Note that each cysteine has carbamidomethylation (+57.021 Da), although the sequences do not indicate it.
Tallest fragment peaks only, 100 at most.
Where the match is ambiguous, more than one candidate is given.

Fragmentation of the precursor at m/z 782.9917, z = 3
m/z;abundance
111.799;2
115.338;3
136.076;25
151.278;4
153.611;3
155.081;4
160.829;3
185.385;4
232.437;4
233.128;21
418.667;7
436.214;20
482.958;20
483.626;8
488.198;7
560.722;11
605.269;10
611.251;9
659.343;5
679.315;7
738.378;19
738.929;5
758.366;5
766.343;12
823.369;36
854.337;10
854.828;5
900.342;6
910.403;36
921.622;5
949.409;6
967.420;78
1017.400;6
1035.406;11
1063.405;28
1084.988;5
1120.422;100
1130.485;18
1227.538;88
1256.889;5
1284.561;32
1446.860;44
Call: HGSGSGQS(fo)SSYGPYGSGSGWSSSR
Confidence: 0.10
Competing matches: HGSGSGQSS(fo)SYGPYGSGSGWSSSR 0.10; HGSGSGQSSS(fo)YGPYGSGSGWSSSR 0.10
Precursor neutral mass: 2345.953 Da
Assigned peaks for the first candidate:
  1120.422 b(12)
  1227.538 y(12)
  967.420 y(10)
  910.403 y(9)
  823.369 y(8)
  1284.561 y(13)
  1063.405 b(11)
  136.076 imm. Y
  436.214 y(4)
  1130.485 y(11)
  766.343 y(7)
  1035.406 a(11)
  560.722 b(12)²⁺
  854.337 b(19)-H2O²⁺
  605.269 y(5)-NH3
  611.251 b(7)
  679.315 y(6)
  949.409 y(10)-H2O
  900.342 b(10)
  854.828 b(19)-NH3²⁺
  155.081 int(GP)

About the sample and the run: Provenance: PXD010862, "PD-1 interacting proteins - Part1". This one is from Mus musculus. Experimental condition: material: CD4+ effector T cells; extract: Strep-Tactin affinity purification of PD-1 complexes. Proteins were subjected to digestion with trypsin. Instrument for these spectra: Orbitrap Fusion Lumos. Fragment m/z values are singly charged equivalents where a charge could be assigned, and as recorded otherwise.